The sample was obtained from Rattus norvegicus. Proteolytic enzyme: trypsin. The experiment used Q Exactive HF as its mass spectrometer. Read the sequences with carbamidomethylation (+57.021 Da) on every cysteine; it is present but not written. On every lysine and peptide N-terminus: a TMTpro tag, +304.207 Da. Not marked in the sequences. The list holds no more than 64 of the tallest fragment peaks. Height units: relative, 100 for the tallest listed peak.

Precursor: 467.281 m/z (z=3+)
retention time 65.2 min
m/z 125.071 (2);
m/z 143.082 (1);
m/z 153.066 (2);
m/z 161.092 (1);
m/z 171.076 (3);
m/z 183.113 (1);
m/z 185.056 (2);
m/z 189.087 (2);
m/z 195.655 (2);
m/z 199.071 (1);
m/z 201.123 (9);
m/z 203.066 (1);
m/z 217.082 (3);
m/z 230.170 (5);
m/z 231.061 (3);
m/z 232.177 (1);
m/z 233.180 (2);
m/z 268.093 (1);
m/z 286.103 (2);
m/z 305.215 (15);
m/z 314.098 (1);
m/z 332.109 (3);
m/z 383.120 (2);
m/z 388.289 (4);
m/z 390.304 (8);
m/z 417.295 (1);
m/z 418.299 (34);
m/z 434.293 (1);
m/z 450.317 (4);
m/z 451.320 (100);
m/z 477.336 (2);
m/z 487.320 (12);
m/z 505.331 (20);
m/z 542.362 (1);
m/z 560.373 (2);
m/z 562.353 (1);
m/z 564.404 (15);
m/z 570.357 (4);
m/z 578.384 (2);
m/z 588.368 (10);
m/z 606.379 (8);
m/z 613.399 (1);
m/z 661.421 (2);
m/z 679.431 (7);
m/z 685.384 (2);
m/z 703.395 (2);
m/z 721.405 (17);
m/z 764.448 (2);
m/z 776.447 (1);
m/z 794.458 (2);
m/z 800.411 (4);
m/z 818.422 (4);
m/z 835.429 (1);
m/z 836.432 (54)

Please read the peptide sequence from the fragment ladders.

Precursor m/z 467.281, charge 3+, neutral mass 1398.821 Da.

y ions in order from the C-terminus, measured from water plus a proton (19.018):
y1 451.320: +432.302 = K(+304.21)
y2 564.404: +113.084 = L/I
y3 679.431: +115.027 = D
y4 794.458: +115.027 = D
The last y ion falls 605.37 short of MH+, which corresponds to an unresolved gap

b ladder (N-terminus first), start = proton (1.007):
b1 418.299: +417.292 = L/I with the terminal +304.21
b2 505.331: +87.032 = S
b3 606.379: +101.048 = T
b4 721.405: +115.026 = D
b5 836.432: +115.027 = D
End of the b ladder to MH+ - H2O: 545.39 = possibly K(+304.21) + L/I

Calculated mass 1398.822 Da; matched peptide LSTDDLK. Telling L from I takes more than these masses.

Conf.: near certain
Assigned peaks:
mz,ion
451.32,y1
836.43,b5
418.30,b1
505.33,b2
721.41,b4
564.40,y2
305.22,tag ion
487.32,b2-18
588.37,b3-18
390.30,a1
606.38,b3
679.43,y3
818.42,b5-18
332.11,int TDD
231.06,int DD
217.08,int TD
171.08,int ST-18
189.09,int ST
578.38,a3
703.40,b4-18
477.34,a2
794.46,y4
661.42,y3-18
314.10,int TDD-18
776.45,y4-18
199.07,int TD-18
203.07,int DD-28
434.29,y1-17
161.09,int ST-28